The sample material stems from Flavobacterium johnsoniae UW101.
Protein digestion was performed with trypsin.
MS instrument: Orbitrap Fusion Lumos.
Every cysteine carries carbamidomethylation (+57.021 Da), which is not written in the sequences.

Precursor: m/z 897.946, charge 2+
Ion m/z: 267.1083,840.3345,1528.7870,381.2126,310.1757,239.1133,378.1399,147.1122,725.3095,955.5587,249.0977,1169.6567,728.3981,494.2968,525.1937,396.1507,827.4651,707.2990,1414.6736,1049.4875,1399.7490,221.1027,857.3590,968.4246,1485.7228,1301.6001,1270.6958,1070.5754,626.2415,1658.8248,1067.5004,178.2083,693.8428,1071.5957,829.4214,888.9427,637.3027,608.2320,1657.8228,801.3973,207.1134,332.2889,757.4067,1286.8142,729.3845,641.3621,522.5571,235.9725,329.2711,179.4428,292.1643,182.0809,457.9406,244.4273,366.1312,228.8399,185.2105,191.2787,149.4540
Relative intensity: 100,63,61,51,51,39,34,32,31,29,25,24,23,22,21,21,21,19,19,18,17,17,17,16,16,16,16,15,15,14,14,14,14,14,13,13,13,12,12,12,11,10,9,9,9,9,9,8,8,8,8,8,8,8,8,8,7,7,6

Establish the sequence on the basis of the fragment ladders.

The neutral mass calculated from the precursor m/z 897.946 and charge 2+ is 1793.877 Da.

The y series is read from the C-terminus and starts from water plus a proton (19.018):
y1 147.1122: +128.0944 = K
y2 310.1757: +163.0635 = Y
y3 381.2126: +71.0369 = A
y4 494.2968: +113.0842 = L/I
y5 641.3621: +147.0653 = F
y6 728.3981: +87.0360 = S
y7 827.4651: +99.0670 = V
y8 955.5587: +128.0936 = K
y9 1070.5754: +115.0167 = D
y10 1169.6567: +99.0813 = V
y11 1270.6958: +101.0391 = T
y12 1399.7490: +129.0532 = E
y13 1528.7870: +129.0380 = E
y14 1657.8228: +129.0358 = E
Taking the last y ion from MH+ leaves 137.06 = H

b ions in order from the N-terminus, measured from a proton (1.007):
b2 267.1083: +266.1010 = maybe E + H; order not shown
b3 396.1507: +129.0424 = E
b4 525.1937: +129.0430 = E
b5 626.2415: +101.0478 = T
b6 725.3095: +99.0680 = V
b7 840.3345: +115.0250 = D
b8 968.4246: +128.0901 = K
b9 1067.5004: +99.0758 = V
b11 1301.6001: +234.0997 = maybe A + Y, or F + S, or H + P; order not shown
b12 1414.6736: +113.0735 = L/I
b13 1485.7228: +71.0492 = A
The last b ion falls 291.15 short of MH+ minus water, which corresponds to maybe K + Y; order not shown

Spectrum assigned to HEEETVDKVSFIAYK (calc. 1793.884 Da). The ladders do not distinguish L from I.

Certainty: firm, 99%
Identified fragments:
y1 147.11
a2 239.11
b2-18 249.10
b2 267.11
y2-18 292.16
y2 310.18
b3-18 378.14
y3 381.21
b3 396.15
y4 494.30
b4 525.19
b5-18 608.23
b5 626.24
y5 641.36
b6-18 707.30
b6 725.31
y6 728.40
y7 827.47
y14^2 829.42
b7 840.33
parent-18^2 888.94
y8 955.56
b8 968.42
b9-18 1049.49
b9 1067.50
y9 1070.58
y10 1169.66
y11 1270.70
b11 1301.60
y12 1399.75
b12 1414.67
b13 1485.72
y13 1528.79
y14 1657.82
y14 M+1 1658.82